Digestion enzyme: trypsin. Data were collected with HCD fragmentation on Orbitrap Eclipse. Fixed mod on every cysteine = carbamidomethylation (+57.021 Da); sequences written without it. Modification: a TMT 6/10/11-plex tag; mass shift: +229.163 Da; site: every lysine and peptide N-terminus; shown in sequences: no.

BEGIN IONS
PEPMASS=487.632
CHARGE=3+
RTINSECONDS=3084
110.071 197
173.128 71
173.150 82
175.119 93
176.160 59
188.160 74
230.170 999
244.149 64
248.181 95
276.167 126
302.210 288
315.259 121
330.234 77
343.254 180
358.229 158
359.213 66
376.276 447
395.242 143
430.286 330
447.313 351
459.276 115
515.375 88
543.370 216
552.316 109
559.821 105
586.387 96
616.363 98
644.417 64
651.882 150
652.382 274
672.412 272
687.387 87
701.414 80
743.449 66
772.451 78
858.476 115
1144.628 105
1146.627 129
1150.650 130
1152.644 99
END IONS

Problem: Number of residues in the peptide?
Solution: Residues: 9.

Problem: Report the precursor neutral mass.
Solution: Take the m/z, subtract 1.00728, multiply what remains by 3, and you get 1459.874 Da.

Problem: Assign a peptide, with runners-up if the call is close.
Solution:
* LSLEADRAK [0.99]

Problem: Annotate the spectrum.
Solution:
230.170  whole tag
376.276  y1
447.313  y2
430.286  b2
302.210  y3++
672.412  b4
543.370  b3
343.254  b1
395.242  y5++
315.259  a1
858.476  b6
559.821  y8++
586.387  y3-NH3
515.375  a3
701.414  y4-NH3
772.451  y5-NH3
743.449  b5
644.417  a4

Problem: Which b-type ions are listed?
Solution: b1, b2, b3, b4, b5 and b6.